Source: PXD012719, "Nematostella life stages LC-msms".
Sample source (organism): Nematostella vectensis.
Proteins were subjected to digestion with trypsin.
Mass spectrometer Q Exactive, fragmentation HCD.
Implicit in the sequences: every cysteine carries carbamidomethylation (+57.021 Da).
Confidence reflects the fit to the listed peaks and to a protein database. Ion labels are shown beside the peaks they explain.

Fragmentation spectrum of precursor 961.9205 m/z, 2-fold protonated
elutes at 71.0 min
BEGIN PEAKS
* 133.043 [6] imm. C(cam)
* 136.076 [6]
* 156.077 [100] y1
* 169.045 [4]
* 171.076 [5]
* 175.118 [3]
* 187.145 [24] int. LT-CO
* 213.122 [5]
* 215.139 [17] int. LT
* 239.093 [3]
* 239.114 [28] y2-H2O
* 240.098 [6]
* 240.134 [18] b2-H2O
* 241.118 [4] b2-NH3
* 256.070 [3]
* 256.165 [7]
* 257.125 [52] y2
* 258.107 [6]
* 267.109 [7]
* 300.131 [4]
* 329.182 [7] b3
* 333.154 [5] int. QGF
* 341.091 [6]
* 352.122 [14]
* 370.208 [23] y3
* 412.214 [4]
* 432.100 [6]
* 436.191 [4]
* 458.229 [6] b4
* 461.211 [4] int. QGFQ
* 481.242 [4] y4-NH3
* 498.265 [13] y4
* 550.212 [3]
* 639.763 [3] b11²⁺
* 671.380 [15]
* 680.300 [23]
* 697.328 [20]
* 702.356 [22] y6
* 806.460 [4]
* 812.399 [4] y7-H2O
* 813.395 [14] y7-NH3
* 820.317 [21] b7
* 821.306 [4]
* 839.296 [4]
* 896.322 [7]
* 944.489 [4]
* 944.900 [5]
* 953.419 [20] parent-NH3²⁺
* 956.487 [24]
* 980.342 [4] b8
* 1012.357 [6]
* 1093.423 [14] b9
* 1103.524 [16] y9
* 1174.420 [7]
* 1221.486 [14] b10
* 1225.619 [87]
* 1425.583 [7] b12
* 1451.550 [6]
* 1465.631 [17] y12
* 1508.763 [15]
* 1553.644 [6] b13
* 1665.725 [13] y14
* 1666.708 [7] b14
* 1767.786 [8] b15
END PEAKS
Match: KEAESCDCIQGFQLTH - 0.50 or KEAESCDCLQGFQLTH - 0.50